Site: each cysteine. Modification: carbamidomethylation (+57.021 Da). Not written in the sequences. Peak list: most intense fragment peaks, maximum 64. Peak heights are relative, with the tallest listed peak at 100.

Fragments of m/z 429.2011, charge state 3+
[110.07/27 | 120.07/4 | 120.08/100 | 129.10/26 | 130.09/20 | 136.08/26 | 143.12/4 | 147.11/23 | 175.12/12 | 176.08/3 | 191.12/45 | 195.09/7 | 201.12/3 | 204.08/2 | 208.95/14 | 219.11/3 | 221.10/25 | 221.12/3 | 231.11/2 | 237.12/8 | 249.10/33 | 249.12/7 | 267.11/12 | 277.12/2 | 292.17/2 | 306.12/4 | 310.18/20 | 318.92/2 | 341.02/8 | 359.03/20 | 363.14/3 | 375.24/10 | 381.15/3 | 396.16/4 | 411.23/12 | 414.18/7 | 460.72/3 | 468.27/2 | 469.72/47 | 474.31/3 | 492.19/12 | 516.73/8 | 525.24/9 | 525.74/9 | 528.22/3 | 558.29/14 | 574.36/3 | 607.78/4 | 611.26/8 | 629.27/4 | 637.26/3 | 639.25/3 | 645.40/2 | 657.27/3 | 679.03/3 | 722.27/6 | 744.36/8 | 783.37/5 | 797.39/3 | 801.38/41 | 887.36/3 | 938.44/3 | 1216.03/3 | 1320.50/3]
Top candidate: AFEHGGEFTYK
Estimated confidence: 0.99
Elemental formula: C60H80N14O18 | Precursor error: +3.1 ppm | Protein: Dual specificity protein phosphatase 7 (DUSP7, Q16829) | Protein's organism: Homo sapiens
Fragment matches: 110.07 imm(H), 120.08 imm(F), 129.10 y1-H2O, 130.09 y1-NH3, 136.08 imm(Y), 147.11 y1, 191.12 a2, 195.09 internal HG, 219.11 b2, 231.11 internal FT-H2O, 249.10 internal EH-H2O, 249.12 internal FT, 267.11 internal EH, 277.12 internal FE, 292.17 y2-H2O, 310.18 y2, 381.15 internal EHGG, 396.16 internal FEH-H2O, 411.23 y3, 414.18 internal FEH, 460.72 y8-H2O^2+, 469.72 y8^2+, 525.24 y9-H2O^2+, 525.74 y9-H2O^2+ isotope, 558.29 y4, 607.78 y10^2+, 744.36 y6, 783.37 y7-H2O, 801.38 y7, 938.44 y8

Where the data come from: The sample was obtained from Homo sapiens. Spectra were acquired by HCD fragmentation.